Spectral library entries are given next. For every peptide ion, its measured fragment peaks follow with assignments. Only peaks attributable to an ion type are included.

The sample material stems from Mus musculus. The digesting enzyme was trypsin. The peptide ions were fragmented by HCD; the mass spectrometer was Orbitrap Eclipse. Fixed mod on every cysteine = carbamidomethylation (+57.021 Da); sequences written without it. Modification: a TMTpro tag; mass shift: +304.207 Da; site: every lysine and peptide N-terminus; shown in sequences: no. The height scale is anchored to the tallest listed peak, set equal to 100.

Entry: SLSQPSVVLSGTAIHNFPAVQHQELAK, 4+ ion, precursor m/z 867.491
110.071	26	immonium H
305.214	14	tag ion
383.229	6	PSVV internal
392.247	10	b1
399.178	5	HNF internal
451.320	46	y1
487.320	5	b2-H2O
505.330	17	b2
515.305	5	y6(2+)
522.357	34	y2
574.352	9	b3-H2O
592.362	23	b3
635.441	28	y3
692.425	10	a4
702.409	11	b4-H2O
712.912	8	y10(2+)
713.413	12	y10(2+) 13C
720.421	100	b4
746.473	7	y4-H2O
764.483	28	y4
786.448	16	y11(2+)
843.469	8	y12(2+)
886.496	15	b6-H2O
892.542	14	y5
904.505	13	b6
911.997	16	y13(2+)
985.564	5	b7-H2O
1003.574	21	b7
1029.603	14	y6
1102.643	18	b8
1126.613	6	y18(2+)
1183.151	7	y19(2+)
1183.651	13	y19(2+) 13C
1215.724	7	b9
1424.817	20	y10
Match confidence: 99%

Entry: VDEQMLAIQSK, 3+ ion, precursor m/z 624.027
245.077	4	DE internal
305.215	33	tag ion
324.704	9	y3-H2O(2+)
325.195	3	y3-NH3(2+)
404.283	16	b1
451.320	32	y1
519.310	16	b2
520.338	3	y2-H2O
538.352	49	y2
620.358	3	a3
648.353	17	b3
648.400	7	y3-H2O
649.385	14	y3-NH3
666.411	31	y3
748.417	5	a4
758.402	3	b4-H2O
776.412	100	b4
779.496	15	y4
850.532	9	y5
879.457	5	a5
907.452	70	b5
963.619	3	y6
992.542	3	a6
1020.537	15	b6
1091.573	21	b7
Match confidence: 99%